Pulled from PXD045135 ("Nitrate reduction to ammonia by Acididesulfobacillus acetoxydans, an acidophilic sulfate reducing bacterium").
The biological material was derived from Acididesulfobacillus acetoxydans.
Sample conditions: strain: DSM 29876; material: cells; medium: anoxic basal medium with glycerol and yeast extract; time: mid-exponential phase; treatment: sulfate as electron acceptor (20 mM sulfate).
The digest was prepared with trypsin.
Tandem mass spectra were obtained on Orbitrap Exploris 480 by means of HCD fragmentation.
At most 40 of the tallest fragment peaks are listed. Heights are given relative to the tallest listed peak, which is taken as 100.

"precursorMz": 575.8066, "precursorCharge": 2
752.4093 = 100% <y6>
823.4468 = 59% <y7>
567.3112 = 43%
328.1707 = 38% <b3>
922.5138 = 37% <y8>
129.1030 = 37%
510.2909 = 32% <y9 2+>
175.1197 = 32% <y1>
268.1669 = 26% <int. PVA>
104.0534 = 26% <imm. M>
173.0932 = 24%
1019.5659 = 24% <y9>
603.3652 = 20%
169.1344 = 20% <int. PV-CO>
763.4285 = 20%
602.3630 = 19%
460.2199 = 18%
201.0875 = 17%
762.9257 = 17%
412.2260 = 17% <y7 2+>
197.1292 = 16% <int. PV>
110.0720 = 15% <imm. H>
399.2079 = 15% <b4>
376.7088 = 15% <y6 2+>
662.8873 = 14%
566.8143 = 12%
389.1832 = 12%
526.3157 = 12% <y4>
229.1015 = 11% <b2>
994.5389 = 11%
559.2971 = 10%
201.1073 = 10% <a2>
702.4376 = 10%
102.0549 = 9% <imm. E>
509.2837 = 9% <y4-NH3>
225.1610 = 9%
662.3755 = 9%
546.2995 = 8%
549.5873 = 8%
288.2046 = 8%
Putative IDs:
- MPVAPEHLTR 99%
Mods: none
Elemental formula: C50H83N15O14S
Theoretical neutral mass: 1149.5965 Da
Precursor mass error: +1.9 ppm
Intensity explained: 62%
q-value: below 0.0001